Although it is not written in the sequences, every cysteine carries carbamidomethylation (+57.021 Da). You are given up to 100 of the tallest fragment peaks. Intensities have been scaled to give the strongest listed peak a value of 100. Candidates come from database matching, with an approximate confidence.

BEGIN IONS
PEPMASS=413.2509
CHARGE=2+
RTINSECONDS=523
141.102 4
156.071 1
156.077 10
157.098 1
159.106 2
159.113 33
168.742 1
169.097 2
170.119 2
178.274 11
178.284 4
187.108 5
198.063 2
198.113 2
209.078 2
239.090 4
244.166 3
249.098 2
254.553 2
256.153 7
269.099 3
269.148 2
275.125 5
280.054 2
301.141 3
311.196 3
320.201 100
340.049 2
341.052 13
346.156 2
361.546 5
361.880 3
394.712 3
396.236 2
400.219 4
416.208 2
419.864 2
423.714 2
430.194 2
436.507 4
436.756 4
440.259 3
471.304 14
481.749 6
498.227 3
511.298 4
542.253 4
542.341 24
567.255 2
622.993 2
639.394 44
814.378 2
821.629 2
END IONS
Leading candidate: SVPAARPK, 0.95
Mods: none | Formula: C36H64N12O10 | Share of listed intensity explained: 60% | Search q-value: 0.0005 | Measured neutral mass: 824.487 Da
Fragment assignments: 159.113 is a2; 169.097 is b2-H2O; 187.108 is b2; 244.166 is y2; 320.201 is y6^2; 396.236 is internal PAAR; 471.304 is y4; 542.341 is y5; 639.394 is y6

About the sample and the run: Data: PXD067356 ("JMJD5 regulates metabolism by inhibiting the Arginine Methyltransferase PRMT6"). Species in the dataset: Homo sapiens and Mus musculus. Experimental condition: genotype: JMJD5 wild type. Protease used: trypsin. Note that the data were acquired on Orbitrap Fusion Lumos with HCD fragmentation.